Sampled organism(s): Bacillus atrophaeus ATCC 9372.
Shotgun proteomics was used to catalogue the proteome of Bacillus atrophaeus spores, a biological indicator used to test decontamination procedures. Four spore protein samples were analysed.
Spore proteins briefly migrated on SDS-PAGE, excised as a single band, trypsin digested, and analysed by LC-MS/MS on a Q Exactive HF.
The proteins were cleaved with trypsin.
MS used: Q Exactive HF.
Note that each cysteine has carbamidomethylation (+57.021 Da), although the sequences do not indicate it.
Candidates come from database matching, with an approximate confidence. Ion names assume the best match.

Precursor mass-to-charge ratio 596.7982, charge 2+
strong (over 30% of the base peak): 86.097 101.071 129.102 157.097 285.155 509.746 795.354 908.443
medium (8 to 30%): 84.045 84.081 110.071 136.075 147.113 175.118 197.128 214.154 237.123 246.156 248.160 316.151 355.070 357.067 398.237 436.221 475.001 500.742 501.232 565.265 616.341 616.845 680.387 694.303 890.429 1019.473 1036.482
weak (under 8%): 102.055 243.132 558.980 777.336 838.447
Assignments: y1+ +K at 147.11, y2+ +T at 248.16, y4+ +GM at 436.22, y5+ +E at 565.27, y6+ +E at 694.30, y7+ +T at 795.35, y8+ +L at 908.44, b2+ +GV at 157.10, b3+ +Q at 285.16, b4+ +L at 398.24, y7-H2O+ at 777.34, y8-H2O+ at 890.43, y9-NH3+ at 1019.47, y9-H2O++ at 509.75, a2+ at 129.10, imm E-H2O at 84.05, imm K-NH3 at 84.08, imm L/I at 86.10, imm Q at 101.07, imm E at 102.06
Potential peptides:
1. GVQLTEEGMTK (confidence 0.99)
Monoisotopic mass: 1191.5805 Da; Precursor mass error: +1.1 ppm; Share of listed intensity explained: 74%; Protein match: Protein translocase subunit SecA (secA, A0ABM5M1H7); Location: 258-268; Organism: Bacillus atrophaeus; Observed mass: 1191.582 Da